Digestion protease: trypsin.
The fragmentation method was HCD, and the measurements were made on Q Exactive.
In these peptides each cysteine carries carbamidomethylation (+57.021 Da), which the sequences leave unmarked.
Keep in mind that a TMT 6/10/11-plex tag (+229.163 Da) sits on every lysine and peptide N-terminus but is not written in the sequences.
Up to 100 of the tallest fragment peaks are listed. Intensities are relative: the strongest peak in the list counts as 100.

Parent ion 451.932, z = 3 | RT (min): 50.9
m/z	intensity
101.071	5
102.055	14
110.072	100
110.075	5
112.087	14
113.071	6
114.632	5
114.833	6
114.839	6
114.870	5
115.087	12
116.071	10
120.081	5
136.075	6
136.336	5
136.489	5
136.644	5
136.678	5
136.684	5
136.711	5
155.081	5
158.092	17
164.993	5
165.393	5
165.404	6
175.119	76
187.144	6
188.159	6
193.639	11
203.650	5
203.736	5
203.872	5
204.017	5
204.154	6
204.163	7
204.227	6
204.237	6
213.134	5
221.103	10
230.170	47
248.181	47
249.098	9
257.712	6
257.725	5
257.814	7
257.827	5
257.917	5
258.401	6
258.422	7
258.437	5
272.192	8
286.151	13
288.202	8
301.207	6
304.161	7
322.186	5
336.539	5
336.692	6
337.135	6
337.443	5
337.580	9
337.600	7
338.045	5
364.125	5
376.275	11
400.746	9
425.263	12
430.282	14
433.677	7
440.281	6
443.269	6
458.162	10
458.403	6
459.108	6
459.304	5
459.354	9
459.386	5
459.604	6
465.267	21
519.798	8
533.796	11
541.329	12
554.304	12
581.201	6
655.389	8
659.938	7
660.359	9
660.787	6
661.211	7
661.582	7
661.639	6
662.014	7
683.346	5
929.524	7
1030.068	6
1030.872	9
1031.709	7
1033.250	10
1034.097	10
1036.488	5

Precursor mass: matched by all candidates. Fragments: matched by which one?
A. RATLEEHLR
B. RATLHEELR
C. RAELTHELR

Candidate A: RATLEEHLR.

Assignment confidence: near certain
Peak assignments: 175.119 y1 +R; 288.202 y2 +L; 425.263 y3 +H; 213.134 y3(2+); 554.304 y4 +E; 683.346 y5 +E; 193.639 b1(2+) +R; 400.746 b5(2+); 929.524 b6 +E; 465.267 b6(2+); 533.796 b7(2+) +H; 158.092 y1-NH3; 440.281 b2-NH3; 541.329 b3-NH3; 102.055 immonium E; 110.072 immonium H; 112.087 immonium R-NH3; 230.170 cleaved tag